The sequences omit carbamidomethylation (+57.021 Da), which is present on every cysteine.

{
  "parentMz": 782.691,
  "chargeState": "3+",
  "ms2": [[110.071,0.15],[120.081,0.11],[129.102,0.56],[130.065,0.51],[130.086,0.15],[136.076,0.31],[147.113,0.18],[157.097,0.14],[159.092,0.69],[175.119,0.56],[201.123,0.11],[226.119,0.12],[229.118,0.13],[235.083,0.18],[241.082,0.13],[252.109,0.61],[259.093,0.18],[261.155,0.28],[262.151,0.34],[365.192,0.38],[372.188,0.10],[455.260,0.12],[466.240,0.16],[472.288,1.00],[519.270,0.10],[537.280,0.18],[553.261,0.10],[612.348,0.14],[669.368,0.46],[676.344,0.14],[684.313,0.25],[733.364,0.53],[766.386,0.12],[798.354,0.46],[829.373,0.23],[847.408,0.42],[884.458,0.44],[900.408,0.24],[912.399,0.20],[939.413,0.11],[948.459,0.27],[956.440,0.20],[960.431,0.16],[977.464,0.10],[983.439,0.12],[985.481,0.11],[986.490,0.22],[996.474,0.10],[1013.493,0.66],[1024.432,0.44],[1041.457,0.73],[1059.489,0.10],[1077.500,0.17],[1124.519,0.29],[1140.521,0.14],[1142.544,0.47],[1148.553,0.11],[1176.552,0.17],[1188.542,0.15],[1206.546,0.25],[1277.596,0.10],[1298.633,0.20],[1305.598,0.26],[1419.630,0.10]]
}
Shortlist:
1. NHLTAM[Oxidation]NWGVEETNGGM[Oxidation]PLSR 0.99
Modified residues: oxidation on M6 and oxidation on M17 | Chemical formula: C97H152N30O34S2 | Intensity explained: 69% | Bonds covered: 16 of 20 | Observed mass: 2345.051 Da | Stretches of unproven order: N1-H2, W8-G9, G16-M17, P18-L19
Fragment annotation:
* 110.071 = H immonium
* 129.102 = int. GV-CO
* 157.097 = int. GV
* 159.092 = W immonium
* 175.119 = y1+
* 201.123 = int. LS
* 229.118 = int. VE
* 235.083 = b2-NH3+
* 241.082 = int. EE-H2O
* 252.109 = b2+
* 259.093 = int. EE
* 262.151 = y2+
* 365.192 = b3+
* 455.260 = y4-NH3+
* 466.240 = b4+
* 472.288 = y4+
* 519.270 = b5-H2O+
* 537.280 = b5+
* 612.348 = y6-CH4SO+
* 669.368 = y7-CH4SO+
* 676.344 = y6+
* 684.313 = b6+
* 733.364 = y7+
* 798.354 = b7+
* 847.408 = y8+
* 884.458 = y9-CH4SO+
* 948.459 = y9+
* 977.464 = b9-CH4SO+
* 1024.432 = b9-NH3+
* 1041.457 = b9+
* 1059.489 = y10-H2O+
* 1077.500 = y10+
* 1140.521 = b10+
* 1142.544 = y11-CH4SO+
* 1206.546 = y11+
* 1298.633 = y13-CH4SO+
* 1305.598 = y12+

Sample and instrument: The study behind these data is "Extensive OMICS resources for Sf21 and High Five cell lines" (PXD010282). Species in the dataset: Spodoptera frugiperda and Trichoplusia ni. Sample conditions: strain: Sf21; material: cells; extract: tryptic peptides, high pH reversed-phase prefractionated; method: MaxQuant Andromeda peak list, HCD FTMS. Digestion: trypsin. These are deconvoluted peaks, so an ion of higher charge, the precursor included, can appear at its 1+ m/z.